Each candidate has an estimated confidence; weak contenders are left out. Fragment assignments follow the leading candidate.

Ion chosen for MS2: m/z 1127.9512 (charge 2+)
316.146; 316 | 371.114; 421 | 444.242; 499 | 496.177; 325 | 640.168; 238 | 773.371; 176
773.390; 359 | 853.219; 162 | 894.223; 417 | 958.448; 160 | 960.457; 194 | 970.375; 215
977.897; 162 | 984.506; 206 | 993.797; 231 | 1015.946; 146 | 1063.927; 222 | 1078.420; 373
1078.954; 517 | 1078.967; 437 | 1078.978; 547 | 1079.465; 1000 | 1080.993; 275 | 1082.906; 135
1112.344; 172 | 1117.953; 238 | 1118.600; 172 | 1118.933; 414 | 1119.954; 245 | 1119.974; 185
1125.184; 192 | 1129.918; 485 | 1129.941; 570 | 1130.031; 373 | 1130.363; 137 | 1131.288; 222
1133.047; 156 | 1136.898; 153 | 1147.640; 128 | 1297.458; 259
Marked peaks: 316.146 y_3 +PAE | 444.242 y_4 +K | 958.448 y_10 | 977.897 y_19^2 | 1063.927 y_21^2 +GD | 640.168 b_7 | 1112.344 b_11 | 1297.458 b_13 +GK | 970.375 b_20^2 | 1078.967 p-98^2 | 1118.933 p-18^2 | 1079.465 p-98^2+i
Interpretation: GAGDGS[Phospho]DEEVDGKADGAEAKPAE
Certainty: 0.90
Also possible: none found
Modified residues: phosphorylation on S6; Elemental formula: C86H136N25O44P; Precursor error: -1.4 ppm; Explained intensity: 35%; Neutral mass: 2253.888 Da

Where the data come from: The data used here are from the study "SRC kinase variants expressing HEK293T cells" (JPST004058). The sample was taken from Homo sapiens. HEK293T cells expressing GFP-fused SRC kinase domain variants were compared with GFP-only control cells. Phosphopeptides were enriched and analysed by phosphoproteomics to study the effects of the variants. The sample: strain: HEK293T; material: cell lysate; extract: TiO2 phosphopeptide enrichment. The digest was prepared with trypsin.